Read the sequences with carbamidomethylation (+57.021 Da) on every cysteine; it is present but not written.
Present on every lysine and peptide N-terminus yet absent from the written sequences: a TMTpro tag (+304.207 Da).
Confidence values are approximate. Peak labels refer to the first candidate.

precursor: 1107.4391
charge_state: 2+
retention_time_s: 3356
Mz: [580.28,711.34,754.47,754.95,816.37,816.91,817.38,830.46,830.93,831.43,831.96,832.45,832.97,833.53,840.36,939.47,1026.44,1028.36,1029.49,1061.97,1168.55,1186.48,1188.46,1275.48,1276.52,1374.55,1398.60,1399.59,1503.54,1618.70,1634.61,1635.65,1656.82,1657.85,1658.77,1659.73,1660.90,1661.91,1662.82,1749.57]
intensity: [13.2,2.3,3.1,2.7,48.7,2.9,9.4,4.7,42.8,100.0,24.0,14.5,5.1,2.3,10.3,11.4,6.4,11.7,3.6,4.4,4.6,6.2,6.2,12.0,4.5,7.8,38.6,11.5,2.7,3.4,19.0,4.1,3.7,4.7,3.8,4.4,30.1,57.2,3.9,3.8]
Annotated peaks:
- y6+, 816.37
- y8+, 1028.36
- y9+, 1188.46
- y10+, 1275.48
- y11+, 1374.55
- y12+, 1503.54
- y13+, 1634.61
- y14+, 1749.57
- b2+, 580.28
- b3+, 711.34
- b4+, 840.36
- b5+, 939.47
- b6+, 1026.44
- b7+, 1186.48
- b9+, 1398.60
- b11+, 1618.70
- b7-H2O+, 1168.55
- y8+ 13C, 1029.49
- y10+ 13C, 1276.52
- b9+ 13C, 1399.59
- y13+ 13C, 1635.65
Proposed sequence: CDMEVSCPDGYTCCR
ID confidence: 0.99
Could also be: none
Modifications: only the fixed ones
Chemical formula: C80[13C]7H137N23[15N]2O32S5
Theoretical neutral mass: 2212.8641 Da
Error: -0.2 ppm
Matched intensity: 42%
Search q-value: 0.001
Precursor neutral mass: 2212.864 Da
Residues whose order the peaks leave open: P8-D9, G10-Y11, T12-R15

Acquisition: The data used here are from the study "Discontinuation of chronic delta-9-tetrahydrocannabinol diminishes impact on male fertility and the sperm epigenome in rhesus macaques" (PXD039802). The sample is from Macaca mulatta. Sample conditions: run type: fraction series; material: seminal fluid; mixed conditions: pre-THC, moderate THC, heavy THC and post-discontinuation samples plus pooled reference. Proteolytic enzyme: trypsin. The mass spectrometer was Orbitrap Fusion. The fragment scans are low resolution (about ±0.5 m/z).